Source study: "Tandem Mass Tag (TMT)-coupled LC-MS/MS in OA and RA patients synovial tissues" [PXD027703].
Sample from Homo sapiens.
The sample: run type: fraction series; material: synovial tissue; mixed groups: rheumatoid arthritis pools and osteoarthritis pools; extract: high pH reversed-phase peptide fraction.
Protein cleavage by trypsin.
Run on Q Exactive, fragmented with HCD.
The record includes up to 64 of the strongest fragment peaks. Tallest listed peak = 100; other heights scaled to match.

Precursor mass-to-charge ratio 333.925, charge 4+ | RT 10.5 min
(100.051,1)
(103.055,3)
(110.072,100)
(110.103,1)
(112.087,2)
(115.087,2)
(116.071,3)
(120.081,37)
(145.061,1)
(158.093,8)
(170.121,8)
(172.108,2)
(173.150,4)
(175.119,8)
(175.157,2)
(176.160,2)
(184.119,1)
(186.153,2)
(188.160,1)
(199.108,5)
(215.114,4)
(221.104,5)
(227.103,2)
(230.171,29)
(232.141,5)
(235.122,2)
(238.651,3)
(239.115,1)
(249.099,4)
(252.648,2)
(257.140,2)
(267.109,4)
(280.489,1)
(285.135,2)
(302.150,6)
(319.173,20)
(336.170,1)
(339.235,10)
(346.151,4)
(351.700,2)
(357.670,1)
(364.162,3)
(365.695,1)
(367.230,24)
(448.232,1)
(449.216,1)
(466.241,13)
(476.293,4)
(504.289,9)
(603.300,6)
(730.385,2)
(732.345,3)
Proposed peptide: (tmt)-HHPEHFSGR
Confidence: near certain
Molecular formula: C56[13C]4H86N19[15N]O15
Calculated mass: 1331.6686 Da
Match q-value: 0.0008
From protein: Fibronectin (FN1, P02751)
Location: 1483-1491
Measured neutral mass: 1331.671 Da
Ions assigned:
175.12: y1
232.14: y2
319.17: y3
466.24: y4
603.30: y5
302.15: y5++
732.35: y6
367.23: b1
184.12: b1++
504.29: b2
252.65: b2++
730.39: b4
365.70: b4++
158.09: y1-NH3
215.11: y2-NH3
448.23: y4-H2O
449.22: y4-NH3
357.67: y6-H2O++
339.24: a1
476.29: a2
145.06: internal SG
199.11: internal PE-CO
227.10: internal PE
239.12: internal EH-CO
249.10: internal EH-H2O
257.14: internal HF-CO
267.11: internal EH
285.14: internal HF
346.15: internal HPE-H2O
364.16: internal HPE
110.07: imm H
112.09: imm R-NH3
120.08: imm F
230.17: whole tag